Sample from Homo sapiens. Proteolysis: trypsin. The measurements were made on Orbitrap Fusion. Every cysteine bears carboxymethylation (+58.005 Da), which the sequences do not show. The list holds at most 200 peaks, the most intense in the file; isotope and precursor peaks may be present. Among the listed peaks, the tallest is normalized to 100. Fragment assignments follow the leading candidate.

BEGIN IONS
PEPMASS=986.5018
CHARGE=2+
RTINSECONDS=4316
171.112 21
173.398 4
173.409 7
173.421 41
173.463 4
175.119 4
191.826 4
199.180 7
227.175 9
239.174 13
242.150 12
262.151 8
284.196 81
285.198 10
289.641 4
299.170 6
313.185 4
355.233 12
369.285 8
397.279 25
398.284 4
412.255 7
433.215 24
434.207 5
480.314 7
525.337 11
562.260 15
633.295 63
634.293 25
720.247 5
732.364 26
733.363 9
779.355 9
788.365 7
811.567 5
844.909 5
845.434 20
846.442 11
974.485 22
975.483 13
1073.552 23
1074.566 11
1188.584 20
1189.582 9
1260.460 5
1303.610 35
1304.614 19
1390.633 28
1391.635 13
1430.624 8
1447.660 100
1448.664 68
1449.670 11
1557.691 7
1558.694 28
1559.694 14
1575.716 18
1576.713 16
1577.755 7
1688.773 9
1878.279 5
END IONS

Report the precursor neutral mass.
1970.989 Da, from (m/z − 1.00728) × 2.

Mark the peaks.
175.119 y1+ +R, 262.151 y2+ +S, 433.215 y4+ +GN, 562.260 y5+ +E, 633.295 y6+ +A, 732.364 y7+ +V, 845.434 y8+ +L, 974.485 y9+ +E, 1073.552 y10+ +V, 1188.584 y11+ +D, 1303.610 y12+ +N(+0.98), 1390.633 y13+ +S, 1447.660 y14+ +G, 1575.716 y15+ +Q, 788.365 y15++, 844.909 y16++ +L, 171.112 b2+ +AV, 284.196 b3+ +I, 397.279 b4+ +L, 525.337 b5+ +Q, 1430.624 y14-NH3+, 1557.691 y15-H2O+, 1558.694 y15-NH3+, 779.355 y15-H2O++, 369.285 a4+, 199.180 int(IL-CO), 227.175 int(IL), 242.150 int(LQ), 299.170 int(LQG), 355.233 int(ILQ), 412.255 int(ILQG), 285.198 b3+ 13C, 398.284 b4+ 13C, 634.293 y6+ 13C, 733.363 y7+ 13C, 846.442 y8+ 13C, 975.483 y9+ 13C, 1189.582 y11+ 13C, 1304.614 y12+ 13C, 1391.635 y13+ 13C, 1448.664 y14+ 13C, 1449.670 y14+ 13C2, 1559.694 y15-NH3+ 13C, 1576.713 y15+ 13C

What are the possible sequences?
AVILQGSN(+0.98)DVELVAEGNSR
Estimated confidence: near certain, 99%

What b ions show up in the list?
b2, b3, b4 and b5.

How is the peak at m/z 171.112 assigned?
The m/z 171.112 peak is b2+, meaning the first 2 residues (AV), charge 1+.